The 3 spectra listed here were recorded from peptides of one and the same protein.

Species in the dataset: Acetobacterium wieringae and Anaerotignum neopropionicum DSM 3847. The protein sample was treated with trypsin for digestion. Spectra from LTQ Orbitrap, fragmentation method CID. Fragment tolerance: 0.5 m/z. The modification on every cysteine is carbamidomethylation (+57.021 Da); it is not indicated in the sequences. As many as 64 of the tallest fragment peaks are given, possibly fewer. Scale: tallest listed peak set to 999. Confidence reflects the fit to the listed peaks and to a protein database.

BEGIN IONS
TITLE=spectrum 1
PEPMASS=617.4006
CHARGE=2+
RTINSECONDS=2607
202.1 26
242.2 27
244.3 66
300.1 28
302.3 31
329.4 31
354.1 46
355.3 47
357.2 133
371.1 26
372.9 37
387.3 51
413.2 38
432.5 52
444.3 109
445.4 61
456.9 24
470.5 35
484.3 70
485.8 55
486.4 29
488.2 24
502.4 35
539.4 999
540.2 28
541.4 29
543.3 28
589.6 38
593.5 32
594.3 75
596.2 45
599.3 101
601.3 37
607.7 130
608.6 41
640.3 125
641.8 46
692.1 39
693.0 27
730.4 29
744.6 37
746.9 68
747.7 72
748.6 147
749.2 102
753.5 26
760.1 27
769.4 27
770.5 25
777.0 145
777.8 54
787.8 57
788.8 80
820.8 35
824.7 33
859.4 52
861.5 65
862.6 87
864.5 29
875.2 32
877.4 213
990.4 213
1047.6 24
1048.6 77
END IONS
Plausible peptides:
#1 GVPVQLGLIIPK, 0.99
Peak identities:
539.4  y10++
877.4  b9+
990.4  b10+
357.2  y3+
640.3  y6+
594.3  b6+
859.4  b9-H2O+
864.5  y8-NH3+
753.5  y7+

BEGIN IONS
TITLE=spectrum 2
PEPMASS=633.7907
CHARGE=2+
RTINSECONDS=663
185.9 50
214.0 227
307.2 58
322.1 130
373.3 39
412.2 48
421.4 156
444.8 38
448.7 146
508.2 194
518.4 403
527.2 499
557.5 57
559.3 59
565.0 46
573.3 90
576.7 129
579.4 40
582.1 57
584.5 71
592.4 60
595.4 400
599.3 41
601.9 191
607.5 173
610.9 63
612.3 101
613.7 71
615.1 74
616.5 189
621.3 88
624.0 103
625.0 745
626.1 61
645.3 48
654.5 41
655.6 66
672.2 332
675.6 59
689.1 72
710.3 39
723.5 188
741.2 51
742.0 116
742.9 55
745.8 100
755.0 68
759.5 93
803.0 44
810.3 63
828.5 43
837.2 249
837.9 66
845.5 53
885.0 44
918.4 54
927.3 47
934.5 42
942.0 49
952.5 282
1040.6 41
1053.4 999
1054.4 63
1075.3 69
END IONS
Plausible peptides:
#1 NVTDNQSSVM(ox)R, 0.99
Peak identities:
1053.4  y9+
625.0  prec-H2O++
527.2  y9++ or b5-NH3+
518.4  y9-H2O++
595.4  y5+
672.2  b6+
952.5  y8+
837.2  y7+
214.0  b2+
508.2  y4+
723.5  y6+
421.4  y3+
322.1  y2+
576.7  y10++
759.5  b7+
1075.3  b10-NH3+
1054.4  y9+ isotope
741.2  b7-H2O+
412.2  b4-H2O+
927.3  b9-H2O+
934.5  y8-H2O+

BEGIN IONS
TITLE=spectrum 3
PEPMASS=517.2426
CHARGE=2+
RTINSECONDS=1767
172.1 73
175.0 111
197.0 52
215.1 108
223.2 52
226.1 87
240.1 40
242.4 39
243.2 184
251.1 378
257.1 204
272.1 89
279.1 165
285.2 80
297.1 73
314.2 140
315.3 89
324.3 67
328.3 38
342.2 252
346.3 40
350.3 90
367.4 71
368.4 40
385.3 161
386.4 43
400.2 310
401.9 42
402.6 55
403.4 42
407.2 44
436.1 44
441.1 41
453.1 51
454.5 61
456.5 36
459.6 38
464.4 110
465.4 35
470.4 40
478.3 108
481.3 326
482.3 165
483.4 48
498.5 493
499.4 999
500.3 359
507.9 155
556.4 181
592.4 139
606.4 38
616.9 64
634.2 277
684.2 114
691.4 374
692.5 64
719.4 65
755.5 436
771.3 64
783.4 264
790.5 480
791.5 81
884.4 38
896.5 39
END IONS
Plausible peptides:
#1 DYAQGVHIM, 0.99
Peak identities:
499.4  y4+
755.5  y7+
251.1  a2+
500.3  y4+ isotope
400.2  y3+
634.2  b6+
556.4  y5+
279.1  b2+
478.3  b4+
350.3  b3+
771.3  b7+
884.4  b8+

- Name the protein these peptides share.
  Methylenetetrahydrofolate reductase (yitJ, A0A1F2PCV5, Acetobacterium wieringae).

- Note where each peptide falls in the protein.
  NVTDNQSSVMR (45-55), GVPVQLGLIIPK (206-217), DYAQGVHIM (268-276).

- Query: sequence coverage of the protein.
  Coverage = 32/300 residues = 11%.